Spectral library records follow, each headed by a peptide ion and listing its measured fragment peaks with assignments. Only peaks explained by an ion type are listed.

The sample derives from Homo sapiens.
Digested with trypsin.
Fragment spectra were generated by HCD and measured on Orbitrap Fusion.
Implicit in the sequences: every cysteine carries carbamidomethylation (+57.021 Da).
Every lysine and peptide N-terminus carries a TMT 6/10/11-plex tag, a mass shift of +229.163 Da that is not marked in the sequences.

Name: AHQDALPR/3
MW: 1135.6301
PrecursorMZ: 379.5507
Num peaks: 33
110.071 62 imm. H
112.087 4 imm. R-NH3
158.092 10 y1-NH3
175.119 38 y1
187.071 3 int DA
219.637 23 b2++
230.170 30 cleaved tag
244.092 5 int QD
254.161 4 y2-H2O
255.145 64 y2-NH3
272.171 65 y2
273.212 35 a1
275.152 3 b3-NH3++
283.666 12 b3++
301.207 100 b1
315.129 6 int QDA
332.666 26 b4-NH3++
341.179 38 b4++
368.184 9 b5-NH3++
368.226 3 y3-NH3
373.875 11 p-NH3+++
376.698 6 b5++
385.256 18 y3
410.271 36 a2
438.266 67 b2
456.293 71 y4
553.309 3 y5-H2O
554.293 3 y5-NH3
571.320 43 y5
664.331 3 b4-NH3
681.355 8 b4
682.352 23 y6-NH3
699.378 12 y6
ID confidence: 99%

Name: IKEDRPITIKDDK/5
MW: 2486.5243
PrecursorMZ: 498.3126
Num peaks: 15
230.170 100 cleaved tag
367.566 35 b5+++
376.276 88 y1
415.281 20 b3++
472.793 22 b4++
482.298 13 y4++
491.302 23 y2
515.324 11 y9+++
515.658 16 y9+++ M+1
529.836 12 y5-H2O++
542.333 32 b5-NH3++
553.667 25 y10+++
589.364 49 y6++
606.331 13 y3
694.433 38 y8++
ID confidence: 99%

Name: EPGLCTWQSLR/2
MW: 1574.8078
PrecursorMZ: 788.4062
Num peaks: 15
159.091 7 imm. W
175.119 16 y1
230.170 78 cleaved tag
331.217 34 a1
359.212 63 b1
609.310 11 y10++
626.372 6 b4
689.372 5 y5
779.398 11 p-H2O++
786.402 8 b5
887.449 13 b6
950.449 7 y7
1073.534 6 b7
1120.552 7 y9
1217.609 100 y10
ID confidence: 90%